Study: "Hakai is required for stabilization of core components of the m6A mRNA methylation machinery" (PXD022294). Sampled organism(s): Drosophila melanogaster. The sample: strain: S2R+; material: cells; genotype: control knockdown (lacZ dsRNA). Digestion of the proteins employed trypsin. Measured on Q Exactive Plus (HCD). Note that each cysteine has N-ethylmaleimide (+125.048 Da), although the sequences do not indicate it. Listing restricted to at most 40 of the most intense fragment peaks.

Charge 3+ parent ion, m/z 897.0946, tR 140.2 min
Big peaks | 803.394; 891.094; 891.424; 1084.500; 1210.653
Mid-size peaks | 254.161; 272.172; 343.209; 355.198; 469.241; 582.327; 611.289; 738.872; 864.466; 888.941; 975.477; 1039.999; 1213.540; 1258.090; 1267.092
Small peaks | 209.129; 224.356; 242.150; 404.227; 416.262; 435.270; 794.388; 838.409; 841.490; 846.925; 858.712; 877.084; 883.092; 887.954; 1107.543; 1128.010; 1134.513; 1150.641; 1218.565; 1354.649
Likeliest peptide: RPGAGGDETKDEPWAWESREFLR
Match probability: 90%
Modified residues: none
Monoisotopic mass: 2688.2681 Da
Precursor mass error: -2.3 ppm
Intensity explained: 60%
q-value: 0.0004
From protein: Staphylococcal nuclease domain-containing protein 1 (Tudor-SN, Q9W0S7)
Protein's organism: Drosophila melanogaster
Neutral mass: 2688.262 Da
Annotated peaks: 254.16 [b2] | 404.23 [y6++] | 435.27 [y3] | 611.29 [b7] | 738.87 [y11++] | 794.39 [y12-H2O++] | 803.39 [y12++] | 891.09 [parent-H2O+++] | 891.42 [parent-NH3+++] | 975.48 [y15++] | 1040.00 [y16++] | 1084.50 [b11] | 1128.01 [b20++] | 1213.54 [b12] | 1218.57 [y21++] | 1258.09 [b22++] | 1267.09 [y22++]